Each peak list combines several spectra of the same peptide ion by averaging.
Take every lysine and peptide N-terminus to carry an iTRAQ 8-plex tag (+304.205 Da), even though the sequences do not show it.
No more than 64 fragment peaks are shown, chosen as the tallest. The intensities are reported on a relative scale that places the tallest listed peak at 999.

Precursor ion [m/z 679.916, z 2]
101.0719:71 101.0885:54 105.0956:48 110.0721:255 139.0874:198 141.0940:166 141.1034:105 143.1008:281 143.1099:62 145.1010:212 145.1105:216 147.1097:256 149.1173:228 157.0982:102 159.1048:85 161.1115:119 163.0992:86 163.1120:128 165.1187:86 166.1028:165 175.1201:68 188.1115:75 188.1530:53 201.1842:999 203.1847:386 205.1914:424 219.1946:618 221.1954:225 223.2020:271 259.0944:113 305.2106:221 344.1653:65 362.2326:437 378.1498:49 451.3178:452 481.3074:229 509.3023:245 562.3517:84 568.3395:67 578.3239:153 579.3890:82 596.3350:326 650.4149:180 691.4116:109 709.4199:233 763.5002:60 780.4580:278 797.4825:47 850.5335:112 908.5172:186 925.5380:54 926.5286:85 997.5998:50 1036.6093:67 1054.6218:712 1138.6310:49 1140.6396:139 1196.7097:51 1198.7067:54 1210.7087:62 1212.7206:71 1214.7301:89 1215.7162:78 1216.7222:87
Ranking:
- GFSLAQK [0.99]
Mods: only the fixed ones
Elemental formula: C48[13C]14H103N15[15N]2O16
Bonds covered: 6 of 6
Protein: Aconitate hydratase B (acnB, P36683)
Position in protein: 381-387
Residues whose order the peaks leave open: none
Explained peaks: 451.3178 = y1; 650.4149 = y3; 763.5002 = y4; 850.5335 = y5; 997.5998 = y6; 362.2326 = b1; 509.3023 = b2; 596.3350 = b3; 709.4199 = b4; 780.4580 = b5; 908.5172 = b6; 562.3517 = y2-17; 578.3239 = b3-18; 691.4116 = b4-18; 481.3074 = a2; 568.3395 = a3; 101.0719 = imm Q; 305.2106 = cleaved tag

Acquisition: Sample from Escherichia coli. MS/MS fragmentation: HCD.